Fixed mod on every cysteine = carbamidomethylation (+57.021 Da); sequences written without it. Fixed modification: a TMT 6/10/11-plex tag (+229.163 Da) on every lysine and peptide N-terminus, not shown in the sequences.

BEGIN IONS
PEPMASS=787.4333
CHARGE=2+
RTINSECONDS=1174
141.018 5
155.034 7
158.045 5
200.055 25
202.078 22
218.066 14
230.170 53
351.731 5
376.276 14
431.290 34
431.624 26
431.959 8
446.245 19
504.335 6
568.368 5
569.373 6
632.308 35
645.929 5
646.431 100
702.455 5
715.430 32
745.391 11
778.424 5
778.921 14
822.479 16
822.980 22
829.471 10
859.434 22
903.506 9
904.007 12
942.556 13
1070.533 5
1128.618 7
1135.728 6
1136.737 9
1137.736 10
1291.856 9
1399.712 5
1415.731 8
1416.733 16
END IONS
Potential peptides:
* TDADINPNQK: 99%
Modified residues: only the fixed ones | Share of listed intensity explained: 38% | Order not fixed by the main ion series: T1-D2, A3-D4, P7-N8
Annotated peaks: 230.170 whole tag | 632.308 b4 | 715.430 y4 | 859.434 b6 | 446.245 b2 | 778.921 prec-NH3 2+ | 376.276 y1 | 942.556 y6 | 745.391 b5 | 829.471 y5 | 1128.618 y8 | 504.335 y2 | 778.424 prec-H2O 2+ | 1070.533 b8

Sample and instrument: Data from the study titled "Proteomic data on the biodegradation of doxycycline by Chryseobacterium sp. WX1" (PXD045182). Origin (species): Chryseobacterium sp. P567. Experimental condition: strain: WX1; material: cells; time: 24 h; medium: doxycycline degradation medium. The proteins underwent trypsin digestion. Which instrument and fragmentation? Orbitrap Exploris 480 and HCD.